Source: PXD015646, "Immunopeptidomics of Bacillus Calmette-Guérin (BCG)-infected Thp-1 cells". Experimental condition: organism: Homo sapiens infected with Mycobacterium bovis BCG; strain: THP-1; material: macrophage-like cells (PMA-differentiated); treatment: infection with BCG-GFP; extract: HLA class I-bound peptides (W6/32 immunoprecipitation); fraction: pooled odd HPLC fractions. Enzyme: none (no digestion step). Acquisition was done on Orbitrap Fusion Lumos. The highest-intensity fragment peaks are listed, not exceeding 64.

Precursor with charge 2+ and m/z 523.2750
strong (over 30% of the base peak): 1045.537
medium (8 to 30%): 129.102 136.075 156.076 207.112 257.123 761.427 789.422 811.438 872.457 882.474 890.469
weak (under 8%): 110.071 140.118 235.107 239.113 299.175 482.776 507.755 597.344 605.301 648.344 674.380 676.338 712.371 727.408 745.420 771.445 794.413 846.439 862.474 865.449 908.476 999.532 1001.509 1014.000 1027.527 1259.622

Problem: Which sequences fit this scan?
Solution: YAVDRAITH, 99%

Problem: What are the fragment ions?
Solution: imm H (110.071), imm Y (136.075), y_1 (156.076), a_2 (207.112), b_2 (235.107), y_2-H2O (239.113), y_2 (257.123), y_5^2 (299.175), y_5 (597.344), b_5 (605.301), a_6 (648.344), b_6 (676.338), y_6 (712.371), a_7 (761.427), b_7 (789.422), y_7-NH3 (794.413), y_7 (811.438), a_8 (862.474), y_8-NH3 (865.449), b_8-H2O (872.457), y_8 (882.474), b_8 (890.469), precursor (1045.537)